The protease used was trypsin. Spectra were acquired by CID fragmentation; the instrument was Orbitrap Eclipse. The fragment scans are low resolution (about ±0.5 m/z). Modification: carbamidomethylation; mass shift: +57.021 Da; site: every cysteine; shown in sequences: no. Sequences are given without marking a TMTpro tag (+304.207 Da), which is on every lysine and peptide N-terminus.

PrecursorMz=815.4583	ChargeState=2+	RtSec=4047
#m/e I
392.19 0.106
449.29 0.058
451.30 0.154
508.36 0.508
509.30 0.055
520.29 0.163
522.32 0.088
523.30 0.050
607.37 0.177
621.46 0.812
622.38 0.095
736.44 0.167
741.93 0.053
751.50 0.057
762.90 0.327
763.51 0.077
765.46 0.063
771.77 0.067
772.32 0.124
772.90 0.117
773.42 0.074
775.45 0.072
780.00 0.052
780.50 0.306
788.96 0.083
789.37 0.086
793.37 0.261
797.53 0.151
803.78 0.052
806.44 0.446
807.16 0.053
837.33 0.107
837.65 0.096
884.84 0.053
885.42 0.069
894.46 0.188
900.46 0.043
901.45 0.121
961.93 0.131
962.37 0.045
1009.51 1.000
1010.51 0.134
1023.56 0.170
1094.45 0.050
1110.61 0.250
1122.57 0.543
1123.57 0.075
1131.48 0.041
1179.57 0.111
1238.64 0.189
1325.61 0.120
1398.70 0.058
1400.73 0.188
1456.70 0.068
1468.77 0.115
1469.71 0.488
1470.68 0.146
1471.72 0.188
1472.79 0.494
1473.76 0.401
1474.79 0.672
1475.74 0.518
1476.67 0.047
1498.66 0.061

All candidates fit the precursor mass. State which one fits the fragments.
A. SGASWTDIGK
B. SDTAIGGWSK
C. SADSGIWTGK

SGASWTDIGK, listed as A.

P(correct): 99%
Assigned peaks:
m/z 392.19: b1
m/z 449.29: b2
m/z 451.30: y1
m/z 508.36: y2
m/z 509.30: y2 iso1
m/z 520.29: b3
m/z 607.37: b4
m/z 621.46: y3
m/z 622.38: y3 iso1
m/z 736.44: y4
m/z 765.46: a5
m/z 775.45: b5-H2O
m/z 793.37: b5
m/z 806.44: precursor-H2O²⁺
m/z 837.65: y5
m/z 894.46: b6
m/z 1009.51: b7
m/z 1010.51: b7 iso1
m/z 1023.56: y6
m/z 1110.61: y7
m/z 1122.57: b8
m/z 1123.57: b8 iso1
m/z 1179.57: b9
m/z 1238.64: y9